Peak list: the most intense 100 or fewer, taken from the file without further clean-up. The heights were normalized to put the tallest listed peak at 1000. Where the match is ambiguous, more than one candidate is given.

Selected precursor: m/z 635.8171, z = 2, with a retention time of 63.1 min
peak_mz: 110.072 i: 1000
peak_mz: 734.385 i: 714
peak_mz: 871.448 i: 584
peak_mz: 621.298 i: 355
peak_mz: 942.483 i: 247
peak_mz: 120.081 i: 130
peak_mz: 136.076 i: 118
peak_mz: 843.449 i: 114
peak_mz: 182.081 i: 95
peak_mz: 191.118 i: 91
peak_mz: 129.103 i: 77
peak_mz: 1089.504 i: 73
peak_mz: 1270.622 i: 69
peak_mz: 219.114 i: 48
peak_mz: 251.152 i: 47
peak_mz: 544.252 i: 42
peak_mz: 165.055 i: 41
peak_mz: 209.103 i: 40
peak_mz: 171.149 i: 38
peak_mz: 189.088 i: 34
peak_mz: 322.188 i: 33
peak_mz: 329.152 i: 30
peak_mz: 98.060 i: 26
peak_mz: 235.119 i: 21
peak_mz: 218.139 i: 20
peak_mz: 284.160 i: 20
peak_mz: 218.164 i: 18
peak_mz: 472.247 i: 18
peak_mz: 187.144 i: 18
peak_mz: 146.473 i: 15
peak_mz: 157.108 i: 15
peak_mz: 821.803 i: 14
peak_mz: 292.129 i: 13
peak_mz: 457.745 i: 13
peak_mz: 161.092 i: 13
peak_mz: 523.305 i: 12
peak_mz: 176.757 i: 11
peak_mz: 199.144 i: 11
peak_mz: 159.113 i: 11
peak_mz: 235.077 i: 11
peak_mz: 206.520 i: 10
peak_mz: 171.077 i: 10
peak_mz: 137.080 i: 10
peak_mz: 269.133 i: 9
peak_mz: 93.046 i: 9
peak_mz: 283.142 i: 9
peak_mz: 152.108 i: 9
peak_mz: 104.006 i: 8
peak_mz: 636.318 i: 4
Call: RVYSDLHAFY
Assignment confidence: 0.99
Next best: none close
Modifications: none; Calculated mass: 1269.6142 Da; Matched intensity: 85%; Bond coverage: 5 of 9; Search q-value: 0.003; Protein match: Glycoprotein endo-alpha-1,2-mannosidase-like protein (MANEAL, Q5VSG8); Taxon: Homo sapiens
Peak annotations: 110.072 immonium H; 120.081 immonium F; 136.076 immonium Y; 137.080 immonium Y+i; 182.081 y1; 191.118 internal AF-CO; 209.103 internal HA; 219.114 internal AF; 251.152 internal LH; 322.188 internal LHA; 329.152 y2; 621.298 b5; 734.385 b6; 843.449 a7; 871.448 b7; 942.483 b8; 1270.622 p

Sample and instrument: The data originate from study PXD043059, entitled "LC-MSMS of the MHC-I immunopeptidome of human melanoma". The sample was obtained from Homo sapiens. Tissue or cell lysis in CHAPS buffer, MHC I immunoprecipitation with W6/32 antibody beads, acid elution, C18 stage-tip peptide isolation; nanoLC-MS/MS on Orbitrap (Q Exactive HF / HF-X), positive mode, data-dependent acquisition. Sample details: extract: MHC class I immunoprecipitated peptides. Enzyme: none (no digestion step).